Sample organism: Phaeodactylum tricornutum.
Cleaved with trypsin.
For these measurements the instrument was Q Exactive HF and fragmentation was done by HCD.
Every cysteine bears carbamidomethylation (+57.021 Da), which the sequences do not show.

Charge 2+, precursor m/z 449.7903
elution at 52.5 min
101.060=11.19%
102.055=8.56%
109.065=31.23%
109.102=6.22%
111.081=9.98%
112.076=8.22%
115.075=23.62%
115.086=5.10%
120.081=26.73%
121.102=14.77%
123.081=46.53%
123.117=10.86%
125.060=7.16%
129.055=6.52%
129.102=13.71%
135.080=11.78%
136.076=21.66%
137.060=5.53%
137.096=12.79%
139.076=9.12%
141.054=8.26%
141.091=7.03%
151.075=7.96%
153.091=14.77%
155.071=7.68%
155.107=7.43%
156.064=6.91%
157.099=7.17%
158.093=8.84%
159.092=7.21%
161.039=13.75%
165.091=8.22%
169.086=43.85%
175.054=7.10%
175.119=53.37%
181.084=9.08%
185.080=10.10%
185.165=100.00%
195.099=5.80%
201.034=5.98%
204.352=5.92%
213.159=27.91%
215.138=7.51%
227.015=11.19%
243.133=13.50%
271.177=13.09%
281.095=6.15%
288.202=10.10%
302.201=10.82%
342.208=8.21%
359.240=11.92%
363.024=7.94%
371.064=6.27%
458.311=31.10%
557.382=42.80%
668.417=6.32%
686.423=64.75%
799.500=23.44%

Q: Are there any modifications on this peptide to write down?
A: No, none.

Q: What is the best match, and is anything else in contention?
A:
1. VLEVVALR (very strong)

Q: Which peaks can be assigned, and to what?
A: y1 175.119, y2 288.202, y3 359.240, y4 458.311, y5 557.382, y6 686.423, y7 799.500, b2 213.159, b3 342.208, y1-NH3 158.093, y2-NH3 271.177, y6-H2O 668.417, a2 185.165, int LE-CO 215.138, int LE 243.133, Imm-E 102.055